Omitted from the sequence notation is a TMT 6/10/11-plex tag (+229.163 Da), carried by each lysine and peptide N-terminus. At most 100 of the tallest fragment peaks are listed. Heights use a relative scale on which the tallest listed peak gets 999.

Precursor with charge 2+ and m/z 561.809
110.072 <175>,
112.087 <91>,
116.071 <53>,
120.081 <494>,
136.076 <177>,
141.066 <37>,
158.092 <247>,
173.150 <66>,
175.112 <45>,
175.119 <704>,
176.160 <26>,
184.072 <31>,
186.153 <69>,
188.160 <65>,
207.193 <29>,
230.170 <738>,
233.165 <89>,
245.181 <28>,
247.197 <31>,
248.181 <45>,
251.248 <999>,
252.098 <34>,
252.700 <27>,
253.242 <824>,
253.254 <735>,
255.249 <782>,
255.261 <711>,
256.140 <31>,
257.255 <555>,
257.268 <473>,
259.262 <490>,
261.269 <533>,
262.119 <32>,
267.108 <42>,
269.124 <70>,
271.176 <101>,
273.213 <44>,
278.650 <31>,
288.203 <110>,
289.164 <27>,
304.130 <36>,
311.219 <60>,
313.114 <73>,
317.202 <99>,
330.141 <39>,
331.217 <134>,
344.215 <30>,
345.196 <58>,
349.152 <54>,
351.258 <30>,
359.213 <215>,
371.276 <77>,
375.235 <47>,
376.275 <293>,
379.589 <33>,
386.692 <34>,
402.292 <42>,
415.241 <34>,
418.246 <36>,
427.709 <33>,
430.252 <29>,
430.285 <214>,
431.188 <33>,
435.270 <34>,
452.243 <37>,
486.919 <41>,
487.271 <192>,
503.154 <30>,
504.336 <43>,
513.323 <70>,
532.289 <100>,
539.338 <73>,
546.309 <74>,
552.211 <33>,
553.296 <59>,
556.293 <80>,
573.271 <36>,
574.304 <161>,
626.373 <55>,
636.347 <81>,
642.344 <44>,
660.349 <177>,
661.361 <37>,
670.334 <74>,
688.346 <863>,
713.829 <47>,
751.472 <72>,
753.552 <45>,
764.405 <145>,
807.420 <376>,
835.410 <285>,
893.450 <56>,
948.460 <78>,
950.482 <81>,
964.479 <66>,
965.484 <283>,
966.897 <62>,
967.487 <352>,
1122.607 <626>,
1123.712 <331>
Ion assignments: y1 175.12 | y2 288.20 | y3 435.27 | y5 636.35 | y6 764.41 | b1 359.21 | b2 487.27 | b3 574.30 | b4 688.35 | b5 835.41 | y1-17 158.09 | y2-17 271.18 | y3-17 418.25 | y4-17 532.29 | b3-18 556.29 | b4-18 670.33 | a1 331.22 | a3 546.31 | a4 660.35 | a5 807.42 | precursor-17^2 553.30 | precursor 1122.61 | int(QSN) 330.14 | int(SNF) 349.15 | imm(R-17) 112.09 | imm(F) 120.08 | whole tag 230.17
Call: EQSNFIR (confidence 0.99)
Elemental formula: C46[13C]4H80N13[15N]O15
Calculated monoisotopic mass: 1121.6032 Da
Intensity explained: 37%

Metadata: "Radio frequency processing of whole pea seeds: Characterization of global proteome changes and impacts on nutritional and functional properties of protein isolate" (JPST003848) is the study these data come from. The specimen is from Lathyrus oleraceus subsp. oleraceus. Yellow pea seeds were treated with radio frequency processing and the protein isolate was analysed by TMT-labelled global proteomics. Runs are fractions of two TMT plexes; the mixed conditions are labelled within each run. Sample conditions: material: seed protein isolate. Cleaved with trypsin. Mass spectrometer: Q Exactive.